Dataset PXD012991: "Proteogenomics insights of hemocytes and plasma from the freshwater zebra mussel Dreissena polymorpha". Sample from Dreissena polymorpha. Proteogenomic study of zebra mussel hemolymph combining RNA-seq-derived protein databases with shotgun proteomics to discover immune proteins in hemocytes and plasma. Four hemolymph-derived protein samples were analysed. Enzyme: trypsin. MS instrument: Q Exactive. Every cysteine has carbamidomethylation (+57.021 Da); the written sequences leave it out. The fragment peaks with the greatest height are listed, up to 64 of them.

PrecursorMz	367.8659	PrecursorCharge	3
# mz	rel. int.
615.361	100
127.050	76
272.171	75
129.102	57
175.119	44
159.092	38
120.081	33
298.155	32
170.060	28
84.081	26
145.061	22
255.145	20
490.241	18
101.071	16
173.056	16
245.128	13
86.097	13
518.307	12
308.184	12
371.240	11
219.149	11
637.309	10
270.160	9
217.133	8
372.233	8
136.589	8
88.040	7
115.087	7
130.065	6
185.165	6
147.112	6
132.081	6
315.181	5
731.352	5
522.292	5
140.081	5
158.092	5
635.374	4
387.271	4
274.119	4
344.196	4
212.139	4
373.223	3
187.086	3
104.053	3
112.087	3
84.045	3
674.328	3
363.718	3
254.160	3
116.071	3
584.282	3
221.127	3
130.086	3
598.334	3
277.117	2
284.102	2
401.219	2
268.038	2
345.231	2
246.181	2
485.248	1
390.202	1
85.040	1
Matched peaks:
175.12	y1
272.17	y2
136.59	y2++
371.24	y3
518.31	y4
615.36	y5
308.18	y5++
372.23	y6++
173.06	b2
584.28	b5
731.35	b6
158.09	y1-NH3
254.16	y2-H2O
255.15	y2-NH3
598.33	y5-NH3
363.72	y6-NH3++
145.06	a2
217.13	internal PF-CO
245.13	internal PF
315.18	internal WK
344.20	internal PFV
373.22	internal KPF
84.08	K-NH3 immonium
88.04	D immonium
112.09	R-NH3 immonium
120.08	F immonium
159.09	W immonium
Best candidate: GDWKPFVPR (confidence 99%)
Formula: C53H76N14O12
Mass error: -0.8 ppm